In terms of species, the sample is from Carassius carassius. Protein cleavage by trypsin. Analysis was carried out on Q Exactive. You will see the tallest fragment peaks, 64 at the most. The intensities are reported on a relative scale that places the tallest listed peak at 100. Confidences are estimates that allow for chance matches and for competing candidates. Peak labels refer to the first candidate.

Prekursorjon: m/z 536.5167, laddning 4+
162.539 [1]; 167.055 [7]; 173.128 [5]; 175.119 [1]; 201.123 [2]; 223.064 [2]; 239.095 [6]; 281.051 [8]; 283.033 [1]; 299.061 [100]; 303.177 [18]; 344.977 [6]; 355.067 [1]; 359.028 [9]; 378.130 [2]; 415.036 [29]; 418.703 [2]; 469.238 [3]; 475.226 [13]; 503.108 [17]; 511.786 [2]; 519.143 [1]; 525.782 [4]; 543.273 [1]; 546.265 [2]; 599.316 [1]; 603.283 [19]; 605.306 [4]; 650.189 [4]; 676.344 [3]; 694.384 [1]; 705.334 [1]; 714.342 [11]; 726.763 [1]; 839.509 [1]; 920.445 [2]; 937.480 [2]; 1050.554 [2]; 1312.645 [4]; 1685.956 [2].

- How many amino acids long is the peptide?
  19 amino acid residues.

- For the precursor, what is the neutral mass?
  2142.038 Da, which is the difference m/z − 1.00728 multiplied by 4.

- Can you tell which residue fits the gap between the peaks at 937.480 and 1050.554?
  gap=113.074; residue=leucine or isoleucine (L/I); residue mass=113.084

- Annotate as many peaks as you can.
  a2+ 173.128 | y1+ 175.119 | b2+ 201.123 | y2+ 303.177 | internal FDD 378.130 | b8++ 469.238 | y4+ 475.226 | b9++ 525.782 | y5+ 546.265 | b10++ 599.316 | y6+ 603.283 | b6+ 694.384 | b12-H2O++ 705.334 | b12++ 714.342 | b8-NH3+ 920.445 | b8+ 937.480 | b9+ 1050.554 | b11+ 1312.645

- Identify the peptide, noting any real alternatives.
  SIKDHLQDIFDDLGAGDQR [99%]

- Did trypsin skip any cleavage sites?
  The count is 1, after K3.

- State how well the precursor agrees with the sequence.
  Compared with the calculated m/z (536.5158), the error amounts to +1.6 ppm.